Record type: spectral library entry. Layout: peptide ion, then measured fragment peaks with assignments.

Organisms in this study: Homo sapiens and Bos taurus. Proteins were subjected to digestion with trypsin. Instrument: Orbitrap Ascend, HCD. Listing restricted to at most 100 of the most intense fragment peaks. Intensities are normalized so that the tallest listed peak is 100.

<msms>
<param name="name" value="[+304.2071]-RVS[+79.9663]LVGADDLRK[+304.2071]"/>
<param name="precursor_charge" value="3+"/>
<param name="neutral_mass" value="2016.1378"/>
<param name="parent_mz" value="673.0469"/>
<mzs>120.080 174.151 175.118 230.168 288.200 304.211 305.212 315.202 360.753 388.283 400.747 418.267 419.289 451.316 461.311 539.804 552.325 564.380 565.383 587.262 600.362 608.342 613.329 613.658 624.389 626.380 629.396 631.058 631.392 634.386 634.657 634.716 635.049 640.389 640.723 640.795 640.987 646.391 646.726 655.387 667.379 668.892 680.401 720.499 729.930 735.921 743.932 845.503 846.001 873.511 873.916 874.011 882.022 882.522 882.913 888.016 888.507 891.528 896.017 896.518 897.020 931.515 1078.619 1084.635 1102.646 1181.655 1182.628 1183.613 1199.658 1217.668 1218.676 1297.646 1298.644</mzs>
<intensities>1.3 1.6 3.4 3.5 3.2 1.2 4.6 1.4 24.6 3.2 1.1 4.9 1.1 4.5 2.6 1.3 1.4 2.3 5.7 1.3 2.3 1.1 1.3 1.8 1.7 1.9 2.3 1.9 2.5 1.8 2.5 8.4 13.4 54.4 100.0 1.0 1.1 7.1 11.1 1.2 1.9 1.7 1.8 1.8 1.2 1.2 5.5 1.3 2.6 5.1 1.4 6.5 9.7 27.7 1.5 1.2 1.5 2.9 1.4 6.2 7.8 4.9 1.1 3.9 1.5 1.0 1.4 1.1 11.4 1.5 1.5 1.3 1.9</intensities>
<assignment>"" "" "" "" "" "y2^2" "cleaved tag" "b3-H3PO4^2" "y3^2" "" "" "y4^2" "" "y1" "b1" "y7^2" "" "" "" "" "" "" "" "" "" "" "b3-H3PO4" "" "" "" "" "" "" "precursor-H3PO4^3" "precursor-H3PO4^3+i" "" "" "" "" "" "precursor-NH3^3" "" "y10-H3PO4^2" "y3" "y11-H3PO4^2" "" "" "" "" "" "" "" "" "" "" "" "" "" "" "" "" "" "y7" "b8-H3PO4" "" "" "" "" "b9-H3PO4" "" "" "b9" "b9+i"</assignment>
</msms>
Conf.: 99%